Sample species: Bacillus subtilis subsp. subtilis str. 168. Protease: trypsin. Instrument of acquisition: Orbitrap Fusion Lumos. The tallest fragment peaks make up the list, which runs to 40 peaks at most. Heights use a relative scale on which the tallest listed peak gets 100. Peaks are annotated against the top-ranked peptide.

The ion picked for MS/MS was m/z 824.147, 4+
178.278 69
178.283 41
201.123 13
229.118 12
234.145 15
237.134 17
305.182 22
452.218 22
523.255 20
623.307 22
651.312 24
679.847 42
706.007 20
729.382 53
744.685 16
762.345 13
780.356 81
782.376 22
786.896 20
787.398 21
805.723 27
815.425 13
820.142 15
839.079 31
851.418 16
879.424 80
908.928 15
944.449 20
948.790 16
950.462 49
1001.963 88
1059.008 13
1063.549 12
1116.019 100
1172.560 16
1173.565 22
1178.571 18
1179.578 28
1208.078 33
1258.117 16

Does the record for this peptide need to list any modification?
Yes, oxidation on M4 and oxidation on M28.

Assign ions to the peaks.
1116.019 [b21++]; 1001.963 [b19++]; 780.356 [y7]; 879.424 [y8]; 729.382 [b14++]; 950.462 [y9]; 679.847 [b13++]; 1208.078 [b23++]; 805.723 [b23+++]; 651.312 [y6]; 623.307 [b12++]; 452.218 [y4]; 305.182 [y3]; 787.398 [b15++ 13C]; 523.255 [y5]; 786.896 [b15++]; 944.449 [b18++]; 706.007 [b20+++]; 1178.571 [y11]; 237.134 [b2]; 851.418 [b16++]; 1172.560 [b22++]; 908.928 [b17++]; 234.145 [y2]; 201.123 [internal DI-CO]; 815.425 [y8-CH4SO]; 762.345 [y7-H2O]; 1063.549 [y10]; 229.118 [internal DI]

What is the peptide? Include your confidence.
1. HVSM[+15.9949]ELGGHAPLIVDEDADIDLAVEQAM[+15.9949]ASK (confidence 0.99)

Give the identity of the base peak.
m/z 1116.019 is b21++: the first 21 residues (HVSMELGGHAPLIVDEDADID), charge 2+.

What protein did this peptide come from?
Succinate-semialdehyde dehydrogenase [NADP(+)] (gabD, P94428), residues 228 to 258.

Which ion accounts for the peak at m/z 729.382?
Assignment for m/z 729.382: b14++, i.e. the first 14 residues (HVSMELGGHAPLIV), charge 2+.

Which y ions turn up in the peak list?
y2, y3, y4, y5, y6, y7, y8, y9, y10 and y11.